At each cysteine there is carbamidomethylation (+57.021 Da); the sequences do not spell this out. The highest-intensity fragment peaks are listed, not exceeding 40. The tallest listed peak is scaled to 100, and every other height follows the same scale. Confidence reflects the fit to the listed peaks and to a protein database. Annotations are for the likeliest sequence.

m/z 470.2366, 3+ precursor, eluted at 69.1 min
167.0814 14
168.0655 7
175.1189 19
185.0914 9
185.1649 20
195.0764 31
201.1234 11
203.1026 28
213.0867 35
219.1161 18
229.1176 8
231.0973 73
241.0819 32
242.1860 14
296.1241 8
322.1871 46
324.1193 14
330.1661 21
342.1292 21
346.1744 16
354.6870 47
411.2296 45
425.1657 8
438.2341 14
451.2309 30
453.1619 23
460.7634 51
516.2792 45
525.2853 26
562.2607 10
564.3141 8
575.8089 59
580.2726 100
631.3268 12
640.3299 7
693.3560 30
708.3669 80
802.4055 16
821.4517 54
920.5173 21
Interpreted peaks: 580.2726 -> y4, 708.3669 -> y5, 231.0973 -> a2, 575.8089 -> y9++, 821.4517 -> y6, 460.7634 -> y7++, 354.6870 -> y5++, 322.1871 -> y2, 516.2792 -> y8-H2O++, 411.2296 -> y6++, 241.0819 -> b2-H2O, 451.2309 -> y3, 525.2853 -> y8++, 330.1661 -> internal TEV, 342.1292 -> b3-H2O, 920.5173 -> y7, 175.1189 -> y1, 346.1744 -> y5-NH3++, 242.1860 -> internal LK, 631.3268 -> y10-H2O++, 201.1234 -> internal EV-CO, 562.2607 -> y4-H2O, 229.1176 -> internal EV, 640.3299 -> y10++
Best match: EETEVLKEEFR
Conf.: very strong
Formula: C61H97N15O23
Calculated mass: 1407.6882 Da
Error: -0.1 ppm
Matched intensity: 75%
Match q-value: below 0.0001
Species: Aquifex aeolicus
Measured neutral mass: 1407.688 Da

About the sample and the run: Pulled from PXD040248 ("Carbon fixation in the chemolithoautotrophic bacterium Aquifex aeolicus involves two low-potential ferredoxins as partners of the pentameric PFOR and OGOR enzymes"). Organism of origin: Aquifex aeolicus. Experimental condition: strain: VF5; material: cells; medium: SME mineral medium with thiosulfate under H2/CO2; time: late exponential phase; extract: total protein extract (5% SDS), S-Trap digestion. Cleavage enzyme: trypsin. Note that the data were acquired on Q Exactive with HCD fragmentation.